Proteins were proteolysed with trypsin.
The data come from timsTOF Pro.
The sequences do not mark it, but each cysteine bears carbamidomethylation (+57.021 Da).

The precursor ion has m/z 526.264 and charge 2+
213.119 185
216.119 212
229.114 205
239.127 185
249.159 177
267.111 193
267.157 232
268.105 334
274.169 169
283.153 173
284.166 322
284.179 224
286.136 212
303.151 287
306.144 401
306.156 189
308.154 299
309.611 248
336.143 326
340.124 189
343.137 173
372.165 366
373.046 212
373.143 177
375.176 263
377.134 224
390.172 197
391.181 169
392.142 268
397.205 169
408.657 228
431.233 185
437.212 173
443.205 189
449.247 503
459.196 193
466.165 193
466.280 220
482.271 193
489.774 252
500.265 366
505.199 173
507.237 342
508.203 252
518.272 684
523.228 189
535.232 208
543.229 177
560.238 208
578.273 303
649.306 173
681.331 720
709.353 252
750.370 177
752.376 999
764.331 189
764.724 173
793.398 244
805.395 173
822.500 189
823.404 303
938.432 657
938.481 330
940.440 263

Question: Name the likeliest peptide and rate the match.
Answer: IDAAYSFHK, probability 99%

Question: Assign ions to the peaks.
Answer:
y2	284.166
y3	431.233
y4	518.272
y5	681.331
y6	752.376
y7	823.404
y8	938.432
b2	229.114
y4-H2O	500.265
y7-H2O	805.395
int AAY	306.144
int SFH	372.165

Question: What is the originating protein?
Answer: 72 kDa type IV collagenase (LOC113106043, A0A6P6PP30, Carassius auratus), residues 565 to 573; it is shared, with other genes numbering 14.

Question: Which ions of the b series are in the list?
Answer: b2.

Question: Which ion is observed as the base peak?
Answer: The peak at m/z 752.376 is assigned to y6, which represents the last 6 residues (AYSFHK), charge 1+.